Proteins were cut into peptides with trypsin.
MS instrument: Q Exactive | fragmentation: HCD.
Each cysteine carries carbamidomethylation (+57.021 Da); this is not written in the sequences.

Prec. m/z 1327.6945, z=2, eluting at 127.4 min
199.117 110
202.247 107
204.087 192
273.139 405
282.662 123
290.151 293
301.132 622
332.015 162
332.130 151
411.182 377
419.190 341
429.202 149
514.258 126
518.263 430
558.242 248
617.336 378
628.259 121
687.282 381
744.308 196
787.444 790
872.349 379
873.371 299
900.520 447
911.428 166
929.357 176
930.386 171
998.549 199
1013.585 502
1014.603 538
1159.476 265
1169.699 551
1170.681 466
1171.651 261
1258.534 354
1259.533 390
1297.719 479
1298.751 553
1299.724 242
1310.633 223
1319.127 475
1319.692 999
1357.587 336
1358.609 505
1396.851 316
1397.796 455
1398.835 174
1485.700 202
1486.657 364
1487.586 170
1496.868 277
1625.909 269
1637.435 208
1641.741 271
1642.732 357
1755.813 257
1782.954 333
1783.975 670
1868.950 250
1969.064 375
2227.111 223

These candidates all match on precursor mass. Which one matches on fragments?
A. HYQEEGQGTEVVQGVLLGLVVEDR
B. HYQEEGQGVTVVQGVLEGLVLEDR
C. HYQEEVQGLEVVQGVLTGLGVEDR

A

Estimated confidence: 99%
Matched peaks:
- 290.151: y(2)
- 419.190: y(3)
- 518.263: y(4)
- 617.336: y(5)
- 787.444: y(7)
- 900.520: y(8)
- 1013.585: y(9)
- 1169.699: y(11)
- 1396.851: y(13)
- 301.132: b(2)
- 558.242: b(4)
- 687.282: b(5)
- 744.308: b(6)
- 872.349: b(7)
- 929.357: b(8)
- 1159.476: b(10)
- 1258.534: b(11)
- 1357.587: b(12)
- 1485.700: b(13)
- 1641.741: b(15)
- 411.182: b(3)-H2O
- 273.139: a(2)
- 1259.533: b(11) iso1
- 1642.732: b(15) iso1